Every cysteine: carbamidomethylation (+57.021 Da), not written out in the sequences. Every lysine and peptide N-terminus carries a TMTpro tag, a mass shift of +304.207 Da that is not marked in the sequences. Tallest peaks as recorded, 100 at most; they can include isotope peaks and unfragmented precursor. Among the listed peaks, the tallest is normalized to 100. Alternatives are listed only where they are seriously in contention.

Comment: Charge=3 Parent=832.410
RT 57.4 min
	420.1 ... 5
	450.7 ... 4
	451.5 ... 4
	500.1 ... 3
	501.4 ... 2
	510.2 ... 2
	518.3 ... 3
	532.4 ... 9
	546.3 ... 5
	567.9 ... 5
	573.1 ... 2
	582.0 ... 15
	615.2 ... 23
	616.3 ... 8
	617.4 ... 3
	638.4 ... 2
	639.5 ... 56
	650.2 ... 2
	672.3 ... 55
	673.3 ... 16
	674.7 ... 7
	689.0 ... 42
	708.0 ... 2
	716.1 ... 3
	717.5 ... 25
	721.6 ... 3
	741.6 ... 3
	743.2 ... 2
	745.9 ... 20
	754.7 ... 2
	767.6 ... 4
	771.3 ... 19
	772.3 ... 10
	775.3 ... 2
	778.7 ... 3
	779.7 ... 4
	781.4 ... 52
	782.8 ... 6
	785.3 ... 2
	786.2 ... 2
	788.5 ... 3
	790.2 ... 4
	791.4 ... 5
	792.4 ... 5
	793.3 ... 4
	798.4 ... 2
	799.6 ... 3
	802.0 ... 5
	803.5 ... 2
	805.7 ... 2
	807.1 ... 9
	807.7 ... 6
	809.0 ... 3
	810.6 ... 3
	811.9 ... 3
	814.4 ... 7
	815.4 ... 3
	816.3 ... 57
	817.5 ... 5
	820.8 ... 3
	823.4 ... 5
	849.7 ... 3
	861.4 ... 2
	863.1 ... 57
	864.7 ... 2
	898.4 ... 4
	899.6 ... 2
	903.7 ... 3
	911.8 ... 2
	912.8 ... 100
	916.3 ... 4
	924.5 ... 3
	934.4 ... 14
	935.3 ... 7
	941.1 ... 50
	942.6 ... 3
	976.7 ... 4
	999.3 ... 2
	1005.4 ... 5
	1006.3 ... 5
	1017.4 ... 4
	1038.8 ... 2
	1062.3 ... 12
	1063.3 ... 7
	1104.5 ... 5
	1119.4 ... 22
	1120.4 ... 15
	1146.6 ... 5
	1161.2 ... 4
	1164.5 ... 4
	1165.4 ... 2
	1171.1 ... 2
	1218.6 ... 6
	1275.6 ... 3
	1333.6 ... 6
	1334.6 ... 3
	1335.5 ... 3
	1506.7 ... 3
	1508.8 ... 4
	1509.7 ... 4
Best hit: N[Deamidated]EHVDYVDVGGAYVGPTQNR 0.98
Modifications: deamidation on N1
Monoisotopic mass: 2494.2049 Da
Matched intensity: 68%
Measured neutral mass: 2494.208 Da
Ion assignments:
b14(2+): 912.8
b13(2+): 863.1
b8(2+): 639.5
y6: 672.3
b12(2+): 781.4
b15(2+): 941.1
b9(2+): 689.0
b10(2+): 717.5
y5: 615.2
y11: 1119.4
b11(2+): 745.9
y7: 771.3
y6 M+1: 673.3
y11 M+1: 1120.4
b7(2+): 582.0
y8: 934.4
y10: 1062.3
y7 M+1: 772.3
b6(2+): 532.4
y5 M+1: 616.3
y8 M+1: 935.3
y13: 1333.6
b1: 420.1
y9: 1005.4
y4-H2O: 500.1
y13 M+1: 1334.6
b4: 785.3
y15(2+): 798.4

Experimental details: The sample derives from Homo sapiens. Proteins were subjected to digestion with trypsin. Measured on Orbitrap Fusion Lumos (CID). Low-resolution MS/MS; allow 0.5 m/z on fragment masses.